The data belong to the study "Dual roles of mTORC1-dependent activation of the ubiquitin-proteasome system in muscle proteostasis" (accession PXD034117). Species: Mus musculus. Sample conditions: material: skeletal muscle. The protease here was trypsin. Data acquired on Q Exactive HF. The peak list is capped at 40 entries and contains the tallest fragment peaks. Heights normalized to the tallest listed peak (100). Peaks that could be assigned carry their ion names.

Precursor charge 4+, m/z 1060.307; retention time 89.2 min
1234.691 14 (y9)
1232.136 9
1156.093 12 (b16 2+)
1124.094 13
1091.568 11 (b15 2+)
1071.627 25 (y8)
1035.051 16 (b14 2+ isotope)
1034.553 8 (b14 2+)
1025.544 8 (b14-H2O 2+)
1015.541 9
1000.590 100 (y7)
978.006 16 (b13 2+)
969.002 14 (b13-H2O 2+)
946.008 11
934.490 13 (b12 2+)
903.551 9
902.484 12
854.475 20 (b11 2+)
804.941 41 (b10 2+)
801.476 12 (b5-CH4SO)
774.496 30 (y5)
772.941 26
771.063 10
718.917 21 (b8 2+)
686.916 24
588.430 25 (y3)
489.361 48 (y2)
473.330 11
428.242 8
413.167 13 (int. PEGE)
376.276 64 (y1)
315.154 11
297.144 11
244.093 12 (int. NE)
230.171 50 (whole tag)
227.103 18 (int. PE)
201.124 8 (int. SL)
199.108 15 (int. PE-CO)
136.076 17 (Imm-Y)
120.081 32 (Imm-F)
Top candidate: [TMT6plex]-M[Oxidation]FIIDK[TMT6plex]VDGDVC[Carbamidomethyl]SLNEFSITGSTYAPEGEVLK[TMT6plex] (99%)
Mods: a TMT 6/10/11-plex tag on the N-terminus, oxidation on M1, a TMT 6/10/11-plex tag on K6, carbamidomethylation on C12 and a TMT 6/10/11-plex tag on K32
Elemental formula: C180[13C]12H304N39[15N]3O60S2
Calculated mass: 4237.1783 Da
Share of listed intensity explained: 80%
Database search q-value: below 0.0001
Protein: Sarcoplasmic/endoplasmic reticulum calcium ATPase 1 (Atp2a1, Q8R429)
Protein positions: 366-397
Precursor neutral mass: 4237.199 Da
Order taken from the database: M1-D8, G9-D10, F17-T23, P26-E27, G28-E29